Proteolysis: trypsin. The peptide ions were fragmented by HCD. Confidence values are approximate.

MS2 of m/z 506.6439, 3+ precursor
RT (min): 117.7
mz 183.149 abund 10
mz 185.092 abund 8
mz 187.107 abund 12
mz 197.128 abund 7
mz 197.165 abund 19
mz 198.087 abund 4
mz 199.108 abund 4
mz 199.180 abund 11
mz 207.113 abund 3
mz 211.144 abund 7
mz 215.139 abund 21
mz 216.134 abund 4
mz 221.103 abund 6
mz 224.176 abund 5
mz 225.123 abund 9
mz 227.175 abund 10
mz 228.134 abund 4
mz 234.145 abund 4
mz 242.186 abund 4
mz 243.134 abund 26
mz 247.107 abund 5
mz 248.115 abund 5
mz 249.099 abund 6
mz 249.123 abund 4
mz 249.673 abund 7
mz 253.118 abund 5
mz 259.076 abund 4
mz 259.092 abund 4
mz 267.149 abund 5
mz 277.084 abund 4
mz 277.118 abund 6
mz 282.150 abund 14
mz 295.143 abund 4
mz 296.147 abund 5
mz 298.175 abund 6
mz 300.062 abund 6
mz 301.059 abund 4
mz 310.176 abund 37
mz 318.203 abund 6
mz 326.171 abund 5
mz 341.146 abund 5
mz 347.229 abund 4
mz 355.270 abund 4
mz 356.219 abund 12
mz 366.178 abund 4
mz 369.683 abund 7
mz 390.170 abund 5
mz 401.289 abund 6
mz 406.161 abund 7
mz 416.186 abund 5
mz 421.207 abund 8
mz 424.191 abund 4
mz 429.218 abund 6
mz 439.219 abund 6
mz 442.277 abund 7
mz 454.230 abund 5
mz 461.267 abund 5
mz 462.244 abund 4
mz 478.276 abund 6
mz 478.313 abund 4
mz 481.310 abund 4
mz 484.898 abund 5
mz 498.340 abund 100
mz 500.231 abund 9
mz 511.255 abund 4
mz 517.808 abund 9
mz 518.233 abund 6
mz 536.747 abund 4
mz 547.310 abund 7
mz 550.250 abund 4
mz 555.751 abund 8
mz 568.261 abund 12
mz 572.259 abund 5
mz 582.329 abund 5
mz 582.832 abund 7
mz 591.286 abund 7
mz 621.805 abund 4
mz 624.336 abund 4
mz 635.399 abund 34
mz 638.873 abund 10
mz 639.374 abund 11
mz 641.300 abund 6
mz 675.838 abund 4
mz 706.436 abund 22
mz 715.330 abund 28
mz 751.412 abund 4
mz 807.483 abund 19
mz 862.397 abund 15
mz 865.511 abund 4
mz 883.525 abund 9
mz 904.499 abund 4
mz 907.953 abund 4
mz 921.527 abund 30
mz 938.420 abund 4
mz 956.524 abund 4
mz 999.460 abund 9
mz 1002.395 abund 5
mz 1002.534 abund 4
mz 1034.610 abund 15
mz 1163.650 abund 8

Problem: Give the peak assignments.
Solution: y3 at 401.289 | y4 at 498.340 | y4++ at 249.673 | y5 at 635.399 | y5++ at 318.203 | y6 at 706.436 | y7 at 807.483 | y8 at 921.527 | y8++ at 461.267 | y9 at 1034.610 | y9++ at 517.808 | y10 at 1163.650 | y10++ at 582.329 | y11++ at 638.873 | b2 at 242.186 | b3 at 355.270 | b8 at 883.525 | y4-NH3 at 481.310 | y8-NH3 at 904.499 | b2-H2O at 224.176 | b4-NH3++ at 234.145 | b8-H2O at 865.511 | int ILE at 356.219 | int NTAH at 424.191 | y11++ isotope at 639.374

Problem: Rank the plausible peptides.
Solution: KILEINTAHPIIR [99%]
Likely co-fragmented peptide: M[Oxidation]ELQHFFEEYK/3 at m/z 506.23, with b2 at 277.084 | y2 at 310.176 | b3 at 390.170 | y3 at 439.219 | y4 at 568.261 | y5 at 715.330 | y6 at 862.397 | y7 at 999.460